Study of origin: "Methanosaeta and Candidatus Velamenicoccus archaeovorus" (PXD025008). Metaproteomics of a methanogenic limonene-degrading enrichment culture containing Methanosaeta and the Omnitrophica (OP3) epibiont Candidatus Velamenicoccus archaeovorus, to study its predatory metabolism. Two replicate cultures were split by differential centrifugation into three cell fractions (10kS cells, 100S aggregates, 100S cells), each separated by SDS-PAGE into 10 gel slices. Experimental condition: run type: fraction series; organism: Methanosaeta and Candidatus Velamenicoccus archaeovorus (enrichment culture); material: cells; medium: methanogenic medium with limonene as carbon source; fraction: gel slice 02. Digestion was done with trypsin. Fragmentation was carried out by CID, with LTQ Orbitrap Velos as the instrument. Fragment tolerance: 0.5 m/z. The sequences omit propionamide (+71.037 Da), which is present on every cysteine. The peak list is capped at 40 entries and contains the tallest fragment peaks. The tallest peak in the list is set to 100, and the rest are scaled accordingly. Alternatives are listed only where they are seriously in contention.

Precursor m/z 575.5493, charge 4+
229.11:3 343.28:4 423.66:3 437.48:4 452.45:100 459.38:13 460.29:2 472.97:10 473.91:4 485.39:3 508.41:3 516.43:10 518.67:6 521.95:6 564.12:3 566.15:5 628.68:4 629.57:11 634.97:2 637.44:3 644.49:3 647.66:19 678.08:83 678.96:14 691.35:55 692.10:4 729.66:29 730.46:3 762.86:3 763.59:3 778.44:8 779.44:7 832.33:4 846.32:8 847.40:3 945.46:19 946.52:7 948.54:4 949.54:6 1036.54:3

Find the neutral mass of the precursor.
Multiplying (m/z − 1.00728) by 4 gives a neutral mass of 2298.168 Da.

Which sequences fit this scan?
IDMGGEKDVPLISAHVESVFR
Estimated probability: 99%

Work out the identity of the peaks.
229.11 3 b_2
343.28 4 ?
423.66 3 b_8^2
437.48 4 ?
452.45 100 y_12^3
459.38 13 ?
460.29 2 ?
472.97 10 y_8^2
473.91 4 ?
485.39 3 ?
508.41 3 y_4
516.43 10 y_9^2
518.67 6 ?
521.95 6 ?
564.12 3 ?
566.15 5 ?
628.68 4 ?
629.57 11 y_11^2
634.97 2 b_12^2
637.44 3 y_5
644.49 3 ?
647.66 19 y_18^3
678.08 83 y_12^2
678.96 14 ?
691.35 55 y_19^3
692.10 4 ?
729.66 29 y_20^3
730.46 3 ?
762.86 3 ?
763.59 3 ?
778.44 8 ?
779.44 7 ?
832.33 4 ?
846.32 8 b_8
847.40 3 b_8 M+1
945.46 19 b_9
946.52 7 b_9 M+1
948.54 4 ?
949.54 6 ?
1036.54 3 ?

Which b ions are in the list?
b2, b8, b9 and b12.

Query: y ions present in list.
y4, y5, y8, y9, y11, y12, y18, y19 and y20.

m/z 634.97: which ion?
At m/z 634.97: b_12^2, corresponding to the first 12 residues (IDMGGEKDVPLI), charge 2+.

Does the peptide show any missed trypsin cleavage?
The number of missed sites is 1: after K7.